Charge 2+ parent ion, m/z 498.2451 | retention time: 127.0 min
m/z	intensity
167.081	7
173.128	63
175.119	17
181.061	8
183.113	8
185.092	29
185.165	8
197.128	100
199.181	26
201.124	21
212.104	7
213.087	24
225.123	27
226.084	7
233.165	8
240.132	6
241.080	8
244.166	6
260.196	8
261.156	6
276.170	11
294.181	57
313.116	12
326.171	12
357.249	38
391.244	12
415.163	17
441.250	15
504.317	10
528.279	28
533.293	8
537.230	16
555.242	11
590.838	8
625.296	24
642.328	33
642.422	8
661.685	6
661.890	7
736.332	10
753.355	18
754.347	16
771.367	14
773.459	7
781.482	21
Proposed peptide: [Gln->pyro-Glu]-QLENSFFK
Estimated confidence: very strong
Mods: cyclisation to pyroglutamate on the N-terminus; Theoretical neutral mass: 994.4760 Da; Mass error: -0.4 ppm; Explained intensity: 47%; Backbone bonds with an ion: 5 of 7; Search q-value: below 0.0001; Protein match: Histidinol dehydrogenase (hisD, O66976); Taxon: Aquifex aeolicus; Neutral mass: 994.476 Da; Order taken from the database: Q1-L2, F7-K8
Peak assignments:
294.181: y(2) +FK
441.250: y(3) +F
528.279: y(4) +S
642.328: y(5) +N
771.367: y(6) +E
225.123: b(2) +[Gln->pyro-Glu]-QL
555.242: b(5) +ENS
276.170: y(2)-H2O
625.296: y(5)-NH3
753.355: y(6)-H2O
754.347: y(6)-NH3
537.230: b(5)-H2O
197.128: a(2)
326.171: a(3)

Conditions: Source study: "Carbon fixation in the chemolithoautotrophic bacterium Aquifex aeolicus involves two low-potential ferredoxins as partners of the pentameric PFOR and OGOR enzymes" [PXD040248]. Species of origin: Aquifex aeolicus. Recorded for this sample: strain: VF5; material: cells; medium: SME mineral medium with thiosulfate under H2/CO2; time: late exponential phase; extract: total protein extract (5% SDS), S-Trap digestion. Digestion enzyme: trypsin. Spectra from Q Exactive, fragmentation method HCD.